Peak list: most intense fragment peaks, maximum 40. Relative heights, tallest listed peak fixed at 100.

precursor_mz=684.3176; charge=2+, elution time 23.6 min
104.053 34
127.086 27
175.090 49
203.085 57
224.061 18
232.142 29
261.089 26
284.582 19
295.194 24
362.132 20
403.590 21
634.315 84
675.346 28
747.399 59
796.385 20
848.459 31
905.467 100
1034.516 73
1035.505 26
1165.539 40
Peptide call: AMMEGTLSSLDGR
Confidence: confident, 99%
PTMs: none
Chemical formula: C54H94N16O21S2
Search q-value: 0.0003
From protein: Uncharacterized protein (CPZ25_000625, A0A4P9C3F6)
Location: 157-169
Protein's organism: Eubacterium maltosivorans
Neutral mass: 1366.621 Da
Residues whose order the peaks leave open: A1-M2, S8-D11, G12-R13
Assignments:
104.053 34 immonium M
127.086 27 n/a
175.090 49 a2
203.085 57 b2
224.061 18 n/a
232.142 29 y2
261.089 26 int ME
284.582 19 n/a
295.194 24 n/a
362.132 20 n/a
403.590 21 n/a
634.315 84 y6
675.346 28 n/a
747.399 59 y7
796.385 20 n/a
848.459 31 y8
905.467 100 y9
1034.516 73 y10
1035.505 26 n/a
1165.539 40 y11

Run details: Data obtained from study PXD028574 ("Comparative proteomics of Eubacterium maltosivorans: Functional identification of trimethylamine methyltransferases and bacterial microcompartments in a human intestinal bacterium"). The sample material stems from Eubacterium maltosivorans. Eubacterium maltosivorans, a human gut bacterium, was grown on different quaternary amines (carnitine, choline, betaine) and a further condition to identify proteins such as trimethylamine methyltransferases and bacterial microcompartment proteins involved in their degradation. Each condition was done in two biological replicates and analysed by shotgun proteomics. Experimental condition: material: cells; medium: basal medium with 2.5 g/L peptone and 2.5 g/L yeast extract; treatment: carnitine; dose: 20 mM; time: late exponential phase. Digestion was done with trypsin. For these measurements the instrument was Orbitrap Exploris 480 and fragmentation was done by HCD.